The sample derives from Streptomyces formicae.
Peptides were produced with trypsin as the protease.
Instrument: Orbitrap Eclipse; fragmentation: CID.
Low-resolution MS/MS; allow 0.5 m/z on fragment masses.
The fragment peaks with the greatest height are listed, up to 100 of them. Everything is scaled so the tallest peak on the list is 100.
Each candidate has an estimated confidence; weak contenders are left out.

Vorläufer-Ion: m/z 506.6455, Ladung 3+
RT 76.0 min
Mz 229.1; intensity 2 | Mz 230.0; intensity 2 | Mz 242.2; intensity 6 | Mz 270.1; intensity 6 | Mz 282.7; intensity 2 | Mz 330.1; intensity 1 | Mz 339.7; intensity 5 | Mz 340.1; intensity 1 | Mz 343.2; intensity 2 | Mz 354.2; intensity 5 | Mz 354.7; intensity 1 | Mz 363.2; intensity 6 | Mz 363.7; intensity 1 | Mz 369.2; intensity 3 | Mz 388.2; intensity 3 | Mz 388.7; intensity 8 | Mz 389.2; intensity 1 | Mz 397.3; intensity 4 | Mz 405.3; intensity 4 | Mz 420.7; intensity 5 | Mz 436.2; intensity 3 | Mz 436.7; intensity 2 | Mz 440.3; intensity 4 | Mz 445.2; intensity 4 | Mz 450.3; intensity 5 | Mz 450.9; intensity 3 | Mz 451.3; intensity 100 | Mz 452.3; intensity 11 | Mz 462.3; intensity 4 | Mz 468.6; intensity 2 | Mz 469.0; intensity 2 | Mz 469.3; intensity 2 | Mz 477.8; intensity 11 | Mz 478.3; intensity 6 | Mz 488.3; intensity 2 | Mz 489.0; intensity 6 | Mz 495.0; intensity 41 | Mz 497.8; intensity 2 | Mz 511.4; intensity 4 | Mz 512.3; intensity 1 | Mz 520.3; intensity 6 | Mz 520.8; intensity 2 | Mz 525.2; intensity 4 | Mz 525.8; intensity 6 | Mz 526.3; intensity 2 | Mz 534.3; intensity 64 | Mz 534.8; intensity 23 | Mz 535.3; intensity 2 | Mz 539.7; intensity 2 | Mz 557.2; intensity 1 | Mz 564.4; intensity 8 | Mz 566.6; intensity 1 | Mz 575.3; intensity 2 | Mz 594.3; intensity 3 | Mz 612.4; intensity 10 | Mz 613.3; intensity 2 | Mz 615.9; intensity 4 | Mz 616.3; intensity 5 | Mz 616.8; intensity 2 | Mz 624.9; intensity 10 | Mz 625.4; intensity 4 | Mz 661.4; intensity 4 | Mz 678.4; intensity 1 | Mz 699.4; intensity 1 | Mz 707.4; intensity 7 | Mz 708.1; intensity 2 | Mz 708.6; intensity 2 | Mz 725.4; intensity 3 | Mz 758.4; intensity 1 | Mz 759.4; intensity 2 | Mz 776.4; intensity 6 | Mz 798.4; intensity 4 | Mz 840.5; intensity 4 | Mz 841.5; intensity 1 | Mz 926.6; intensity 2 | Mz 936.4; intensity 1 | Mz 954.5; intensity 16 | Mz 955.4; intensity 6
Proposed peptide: [TMTpro]-SGATGYLLK[TMTpro]
Assignment confidence: 0.99
Mods: a TMTpro tag on the N-terminus and a TMTpro tag on K9
Theoretical neutral mass: 1516.9110 Da
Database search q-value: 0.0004
Precursor neutral mass: 1516.915 Da
Order not shown by the fragments: S1-A3, T4-G5, Y6-L7
Ion assignments:
y1: 451.3
y1 isotope: 452.3
b7++: 477.8
b3: 520.3
b8++: 534.3
y2: 564.4
y4: 840.5
b7: 954.5
b7 isotope: 955.4